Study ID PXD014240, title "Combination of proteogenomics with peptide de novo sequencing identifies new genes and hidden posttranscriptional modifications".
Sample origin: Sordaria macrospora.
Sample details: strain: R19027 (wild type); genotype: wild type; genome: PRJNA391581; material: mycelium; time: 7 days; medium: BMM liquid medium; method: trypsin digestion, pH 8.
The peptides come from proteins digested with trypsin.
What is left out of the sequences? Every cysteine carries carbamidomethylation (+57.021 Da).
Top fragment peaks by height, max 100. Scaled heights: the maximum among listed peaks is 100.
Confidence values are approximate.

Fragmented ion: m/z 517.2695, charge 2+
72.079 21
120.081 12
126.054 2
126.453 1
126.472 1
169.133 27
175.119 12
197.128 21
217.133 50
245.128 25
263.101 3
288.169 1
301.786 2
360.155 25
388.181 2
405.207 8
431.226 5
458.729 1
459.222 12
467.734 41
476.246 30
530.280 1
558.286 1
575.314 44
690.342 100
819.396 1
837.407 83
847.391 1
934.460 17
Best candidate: VPFDVATER
Match confidence: 0.99
Also possible: none in contention
Mods: none
Calculated monoisotopic mass: 1032.5240 Da
Explained intensity: 98%
Source protein: Phosphoribulokinase/uridine kinase domain-containing protein (SMACR_05577, A0A8S8ZCX4)
Position in protein: 185-193
Observed mass: 1032.524 Da
Matched peaks: 72.079 -> immonium V | 120.081 -> immonium F | 169.133 -> a2 | 175.119 -> y1 | 197.128 -> b2 | 217.133 -> internal PF-CO | 245.128 -> internal PF | 263.101 -> internal FD | 360.155 -> internal PFD | 388.181 -> y3-NH3 | 405.207 -> y3 | 431.226 -> a4 | 458.729 -> y8-H2O²⁺ | 459.222 -> b4 | 467.734 -> y8²⁺ | 476.246 -> y4 | 558.286 -> b5 | 575.314 -> y5 | 690.342 -> y6 | 819.396 -> y7-H2O | 837.407 -> y7 | 934.460 -> y8